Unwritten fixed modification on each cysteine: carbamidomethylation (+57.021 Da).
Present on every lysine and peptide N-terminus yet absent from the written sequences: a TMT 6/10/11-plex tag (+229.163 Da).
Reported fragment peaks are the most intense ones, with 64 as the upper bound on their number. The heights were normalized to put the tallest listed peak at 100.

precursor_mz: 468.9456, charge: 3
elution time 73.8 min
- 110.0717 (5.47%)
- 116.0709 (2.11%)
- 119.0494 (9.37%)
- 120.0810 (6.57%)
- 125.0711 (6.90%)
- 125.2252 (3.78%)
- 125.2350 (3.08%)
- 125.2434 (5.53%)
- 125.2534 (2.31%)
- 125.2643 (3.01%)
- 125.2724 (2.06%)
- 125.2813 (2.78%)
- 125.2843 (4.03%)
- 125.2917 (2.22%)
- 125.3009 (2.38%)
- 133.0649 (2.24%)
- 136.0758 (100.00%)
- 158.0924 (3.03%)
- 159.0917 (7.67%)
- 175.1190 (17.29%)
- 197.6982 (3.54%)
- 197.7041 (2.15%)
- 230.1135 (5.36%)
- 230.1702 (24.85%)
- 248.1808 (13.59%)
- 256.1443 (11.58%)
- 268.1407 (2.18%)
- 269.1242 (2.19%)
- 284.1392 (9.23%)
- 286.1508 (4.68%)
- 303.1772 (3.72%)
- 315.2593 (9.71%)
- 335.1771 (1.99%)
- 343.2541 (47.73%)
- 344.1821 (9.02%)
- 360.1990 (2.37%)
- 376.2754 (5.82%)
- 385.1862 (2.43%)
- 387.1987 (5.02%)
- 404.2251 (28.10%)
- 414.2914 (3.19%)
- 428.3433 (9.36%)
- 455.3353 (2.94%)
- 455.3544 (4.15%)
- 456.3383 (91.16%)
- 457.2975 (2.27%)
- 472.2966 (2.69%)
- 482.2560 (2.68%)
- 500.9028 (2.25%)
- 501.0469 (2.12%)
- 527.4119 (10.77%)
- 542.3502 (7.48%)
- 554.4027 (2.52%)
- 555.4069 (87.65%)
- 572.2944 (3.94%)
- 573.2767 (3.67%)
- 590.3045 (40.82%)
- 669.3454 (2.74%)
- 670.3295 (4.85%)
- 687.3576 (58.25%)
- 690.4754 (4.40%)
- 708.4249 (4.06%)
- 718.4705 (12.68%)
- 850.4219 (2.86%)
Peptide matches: {"LIVYPWTQR": "very strong"}
Modified residues: only the fixed ones
Chemical formula: C65[13C]4H106N15[15N]O15
Theoretical neutral mass: 1403.8128 Da
Precursor mass error: +1.5 ppm
Cleavages seen: 8 of 8
Observed mass: 1403.815 Da
Ion assignments:
- 110.0717 (5.47%) ?
- 116.0709 (2.11%) ?
- 119.0494 (9.37%) ?
- 120.0810 (6.57%) ?
- 125.0711 (6.90%) ?
- 125.2252 (3.78%) ?
- 125.2350 (3.08%) ?
- 125.2434 (5.53%) ?
- 125.2534 (2.31%) ?
- 125.2643 (3.01%) ?
- 125.2724 (2.06%) ?
- 125.2813 (2.78%) ?
- 125.2843 (4.03%) ?
- 125.2917 (2.22%) ?
- 125.3009 (2.38%) ?
- 133.0649 (2.24%) ?
- 136.0758 (100.00%) immonium Y
- 158.0924 (3.03%) y(1)-NH3
- 159.0917 (7.67%) immonium W
- 175.1190 (17.29%) y(1)
- 197.6982 (3.54%) ?
- 197.7041 (2.15%) ?
- 230.1135 (5.36%) int(TQ)
- 230.1702 (24.85%) tag ion
- 248.1808 (13.59%) ?
- 256.1443 (11.58%) int(PW-CO)
- 268.1407 (2.18%) ?
- 269.1242 (2.19%) ?
- 284.1392 (9.23%) int(PW)
- 286.1508 (4.68%) y(2)-NH3
- 303.1772 (3.72%) y(2)
- 315.2593 (9.71%) a(1)
- 335.1771 (1.99%) y(5)-H2O++
- 343.2541 (47.73%) b(1)
- 344.1821 (9.02%) y(5)++
- 360.1990 (2.37%) ?
- 376.2754 (5.82%) ?
- 385.1862 (2.43%) int(PWT)
- 387.1987 (5.02%) y(3)-NH3
- 404.2251 (28.10%) y(3)
- 414.2914 (3.19%) ?
- 428.3433 (9.36%) a(2)
- 455.3353 (2.94%) ?
- 455.3544 (4.15%) ?
- 456.3383 (91.16%) b(2)
- 457.2975 (2.27%) ?
- 472.2966 (2.69%) ?
- 482.2560 (2.68%) ?
- 500.9028 (2.25%) ?
- 501.0469 (2.12%) ?
- 527.4119 (10.77%) a(3)
- 542.3502 (7.48%) ?
- 554.4027 (2.52%) ?
- 555.4069 (87.65%) b(3)
- 572.2944 (3.94%) y(4)-H2O
- 573.2767 (3.67%) y(4)-NH3
- 590.3045 (40.82%) y(4)
- 669.3454 (2.74%) y(5)-H2O
- 670.3295 (4.85%) y(5)-NH3
- 687.3576 (58.25%) y(5)
- 690.4754 (4.40%) a(4)
- 708.4249 (4.06%) ?
- 718.4705 (12.68%) b(4)
- 850.4219 (2.86%) y(6)

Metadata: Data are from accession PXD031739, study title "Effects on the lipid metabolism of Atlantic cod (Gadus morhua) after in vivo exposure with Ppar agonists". Sample source (organism): Gadus morhua. Experimental condition: material: liver. Proteolysis was carried out with trypsin. The peptide ions were fragmented by HCD; the mass spectrometer was Q Exactive.